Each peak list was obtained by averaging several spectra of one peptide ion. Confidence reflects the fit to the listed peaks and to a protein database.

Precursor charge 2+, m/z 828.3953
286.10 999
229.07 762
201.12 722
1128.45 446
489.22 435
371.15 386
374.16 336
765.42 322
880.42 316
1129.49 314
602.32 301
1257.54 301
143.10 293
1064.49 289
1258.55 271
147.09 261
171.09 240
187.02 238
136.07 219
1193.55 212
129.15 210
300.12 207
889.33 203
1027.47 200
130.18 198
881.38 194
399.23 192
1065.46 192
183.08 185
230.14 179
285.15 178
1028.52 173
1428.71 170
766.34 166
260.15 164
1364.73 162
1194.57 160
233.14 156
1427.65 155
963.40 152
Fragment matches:
147.09  y(1)
260.15  y(2)
374.16  y(3)
489.22  y(4)
602.32  y(5)
765.42  y(6)
880.42  y(7)
1027.47  y(8)
1128.45  y(9)
1257.54  y(10)
1427.65  y(12)
229.07  b(2)
286.10  b(3)
399.23  b(4)
129.15  y(1)-H2O
201.12  a(2)
371.15  a(4)
136.07  imm(Y)
766.34  y(6) iso1
881.38  y(7) iso1
1129.49  y(9) iso1
1258.55  y(10) iso1
1428.71  y(12) iso1
Best hit: VEGLETM(ox)DYLDNLK [0.99]
Theoretical neutral mass: 1654.7760 Da
Share of listed intensity explained: 70%
Order not shown by the fragments: V1-E2

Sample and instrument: Sample organism: Zea mays. For these spectra the fragmentation method was HCD. Fragment masses are of low resolution, good to about 0.5 m/z.